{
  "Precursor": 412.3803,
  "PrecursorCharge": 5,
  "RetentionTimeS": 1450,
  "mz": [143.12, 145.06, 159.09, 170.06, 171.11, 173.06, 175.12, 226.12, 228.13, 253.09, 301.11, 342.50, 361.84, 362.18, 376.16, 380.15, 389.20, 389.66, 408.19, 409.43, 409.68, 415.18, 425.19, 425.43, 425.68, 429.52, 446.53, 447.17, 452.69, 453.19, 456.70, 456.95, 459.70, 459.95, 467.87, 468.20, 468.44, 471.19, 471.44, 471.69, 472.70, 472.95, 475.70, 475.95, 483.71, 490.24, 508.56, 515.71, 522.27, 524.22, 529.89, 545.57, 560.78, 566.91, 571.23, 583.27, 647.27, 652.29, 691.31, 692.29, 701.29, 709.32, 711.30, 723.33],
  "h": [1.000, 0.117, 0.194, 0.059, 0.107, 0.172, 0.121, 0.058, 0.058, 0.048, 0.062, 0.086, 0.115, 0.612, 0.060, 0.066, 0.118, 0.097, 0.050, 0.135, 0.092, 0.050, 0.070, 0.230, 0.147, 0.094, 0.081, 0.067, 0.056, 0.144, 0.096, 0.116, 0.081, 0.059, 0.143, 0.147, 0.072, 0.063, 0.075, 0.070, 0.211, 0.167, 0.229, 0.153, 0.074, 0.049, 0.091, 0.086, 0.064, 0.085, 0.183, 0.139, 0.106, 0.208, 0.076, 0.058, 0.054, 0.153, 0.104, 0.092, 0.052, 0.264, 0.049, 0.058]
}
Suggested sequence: (+57.02)-IGDQWDKQHDMGHM(+15.99)MR
Confidence in the match: tentative
Not ruled out: (+57.02)-IGDQWDKQHDMGHMM(+15.99)R (speculative); IGD(+57.02)QWDKQHDMGHMM(+15.99)R (speculative)
Same sequence; the site is what is uncertain.
From protein: Fibronectin (FN1, P02751) | Measured neutral mass: 2056.865 Da
Fragment annotation for the leading candidate: 143.12 -> a1, 159.09 -> W immonium, 529.89 -> y12+++, 468.20 -> y11+++ 13C, 453.19 -> y3, 467.87 -> y11+++, 175.12 -> y1, 389.20 -> y3-CH4SO, 171.11 -> b1, 389.66 -> y6++, 429.52 -> y10+++, 692.29 -> y11-H2O++, 515.71 -> y8++, 483.71 -> y8-CH4SO++, 447.17 -> y7++, 301.11 -> internal GDQ, 583.27 -> b9++, 228.13 -> b2, 647.27 -> y5, 701.29 -> y11++, 415.18 -> y7-CH4SO++

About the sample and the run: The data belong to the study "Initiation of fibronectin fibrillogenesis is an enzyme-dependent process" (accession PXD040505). organism=Homo sapiens. enzyme=trypsin. Acquired with HCD fragmentation.